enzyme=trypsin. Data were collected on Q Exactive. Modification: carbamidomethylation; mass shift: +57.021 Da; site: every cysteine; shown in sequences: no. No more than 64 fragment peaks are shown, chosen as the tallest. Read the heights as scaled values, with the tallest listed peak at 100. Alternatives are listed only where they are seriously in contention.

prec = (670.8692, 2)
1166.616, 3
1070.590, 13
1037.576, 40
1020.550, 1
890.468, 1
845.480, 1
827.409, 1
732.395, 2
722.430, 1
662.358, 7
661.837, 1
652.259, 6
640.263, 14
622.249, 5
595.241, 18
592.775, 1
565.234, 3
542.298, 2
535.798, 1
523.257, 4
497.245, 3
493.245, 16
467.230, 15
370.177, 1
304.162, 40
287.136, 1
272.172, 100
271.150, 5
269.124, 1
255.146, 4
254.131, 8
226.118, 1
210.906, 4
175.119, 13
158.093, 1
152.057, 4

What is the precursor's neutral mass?
Result 1339.724 Da; calc: (m/z − 1.00728) × 2.

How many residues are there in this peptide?
11 amino acid residues.

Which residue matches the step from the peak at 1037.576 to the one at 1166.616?
The difference is 129.040, which corresponds to glutamate (E), residue mass 129.043.

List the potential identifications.
NRPQIIISDER
Confidence: 99%

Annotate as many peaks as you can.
{"y1-NH3": 158.09, "y1": 175.12, "b2": 271.15, "y2-NH3": 287.14, "y2": 304.16, "y9(2+)": 535.80, "p-NH3(2+)": 662.36, "b6": 722.43, "y6": 732.40, "y7": 845.48, "b9-NH3": 1020.55, "b9": 1037.58, "y9": 1070.59, "b10": 1166.62}

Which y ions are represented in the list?
y1, y2, y6, y7 and y9.

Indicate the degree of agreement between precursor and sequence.
Error +2.3 ppm vs. calculated m/z 670.8677.